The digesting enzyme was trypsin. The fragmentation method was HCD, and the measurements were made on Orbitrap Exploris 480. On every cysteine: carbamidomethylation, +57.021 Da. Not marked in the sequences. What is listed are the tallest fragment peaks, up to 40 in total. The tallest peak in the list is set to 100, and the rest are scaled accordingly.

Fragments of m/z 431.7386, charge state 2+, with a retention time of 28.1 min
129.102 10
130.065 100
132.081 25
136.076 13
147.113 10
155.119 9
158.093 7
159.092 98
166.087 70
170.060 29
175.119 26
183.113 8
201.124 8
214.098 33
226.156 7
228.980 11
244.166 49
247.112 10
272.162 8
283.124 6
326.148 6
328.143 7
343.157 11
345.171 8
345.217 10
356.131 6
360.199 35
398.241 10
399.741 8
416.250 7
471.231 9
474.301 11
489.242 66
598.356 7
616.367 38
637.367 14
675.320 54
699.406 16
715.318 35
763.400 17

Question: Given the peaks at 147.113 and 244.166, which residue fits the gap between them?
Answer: The peaks are 97.053 apart, matching proline (P) with residue mass 97.053.

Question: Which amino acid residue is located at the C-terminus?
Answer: Lysine, symbol K.

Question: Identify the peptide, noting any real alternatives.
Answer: VM[Oxidation]SIATPK
How sure: very strong
Next best: nothing close

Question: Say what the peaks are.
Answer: 147.113 y(1) | 244.166 y(2) | 345.217 y(3) | 416.250 y(4) | 616.367 y(6) | 763.400 y(7) | 247.112 b(2) | 129.102 y(1)-H2O | 226.156 y(2)-H2O | 398.241 y(4)-H2O | 598.356 y(6)-H2O | 699.406 y(7)-CH4SO | 183.113 b(2)-CH4SO | 399.741 precursor-CH4SO++

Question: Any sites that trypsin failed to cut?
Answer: No site was missed.

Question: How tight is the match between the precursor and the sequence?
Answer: theoretical_mz=431.7388; error=-0.4 ppm.

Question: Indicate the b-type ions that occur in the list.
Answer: b2.

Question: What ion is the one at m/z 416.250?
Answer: At m/z 416.250: y(4), corresponding to the last 4 residues (ATPK), charge 1+.